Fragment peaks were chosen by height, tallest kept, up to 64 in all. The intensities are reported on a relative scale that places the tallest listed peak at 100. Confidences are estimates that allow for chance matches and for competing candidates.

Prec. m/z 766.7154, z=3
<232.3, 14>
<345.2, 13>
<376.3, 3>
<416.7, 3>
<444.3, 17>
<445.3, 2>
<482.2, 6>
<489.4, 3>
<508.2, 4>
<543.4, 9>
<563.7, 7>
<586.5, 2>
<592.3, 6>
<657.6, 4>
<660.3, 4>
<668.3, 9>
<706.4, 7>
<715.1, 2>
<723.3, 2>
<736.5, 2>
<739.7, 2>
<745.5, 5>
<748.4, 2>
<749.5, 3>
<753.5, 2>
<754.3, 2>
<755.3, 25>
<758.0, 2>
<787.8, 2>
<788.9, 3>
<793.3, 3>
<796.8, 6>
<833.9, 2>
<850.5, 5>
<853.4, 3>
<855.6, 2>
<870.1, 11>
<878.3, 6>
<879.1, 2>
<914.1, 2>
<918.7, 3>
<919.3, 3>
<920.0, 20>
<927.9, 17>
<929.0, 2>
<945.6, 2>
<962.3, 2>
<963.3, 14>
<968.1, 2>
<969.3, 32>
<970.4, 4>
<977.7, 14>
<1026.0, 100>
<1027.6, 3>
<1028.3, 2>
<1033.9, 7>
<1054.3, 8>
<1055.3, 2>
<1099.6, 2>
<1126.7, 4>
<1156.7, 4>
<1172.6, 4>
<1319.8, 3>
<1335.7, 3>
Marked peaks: 232.3 y(2) +GR, 345.2 y(3) +L, 444.3 y(4) +V, 543.4 y(5) +V, 706.4 y(6) +Y, 853.4 y(7) +F, 1172.6 y(10) +GM(+15.99)D, 1335.7 y(11) +Y, 668.3 y(11)^2, 753.5 y(13)^2 +GI, 508.2 b(2) +(+229.16)-YD, 793.3 b(5) +PST, 850.5 b(6) +G, 963.3 b(7) +I, 1126.7 b(8) +Y, 592.3 b(9)^2 +G, 796.8 b(12)^2 +M(+15.99)DF, 878.3 b(13)^2 +Y, 927.9 b(14)^2 +V, 977.7 b(15)^2 +V, 445.3 y(4) isotope
Assignment: (+229.16)-YDPSTGIYGM(+15.99)DFYVVLGR [99%]
Molecular formula: C103[13C]4H157N22[15N]O31S; Monoisotopic mass: 2297.1241 Da; Precursor mass error: +0.1 ppm; Share of listed intensity explained: 35%; From protein: 60S ribosomal protein L11 (PAPYR_9402, A0ABQ8UFL0); Position in protein: 159-176

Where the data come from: Taxonomy: Paratrimastix pyriformis. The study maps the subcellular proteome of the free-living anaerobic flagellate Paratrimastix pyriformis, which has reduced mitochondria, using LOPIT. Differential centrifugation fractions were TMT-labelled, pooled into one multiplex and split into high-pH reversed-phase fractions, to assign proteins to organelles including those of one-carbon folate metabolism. Conditions of this sample: material: cells; tmt channels: differential centrifugation subcellular fractions (LOPIT). The digest was prepared with trypsin. Instrument: Orbitrap Fusion; fragmentation: CID. MS2 resolution: low (0.5 m/z tolerance).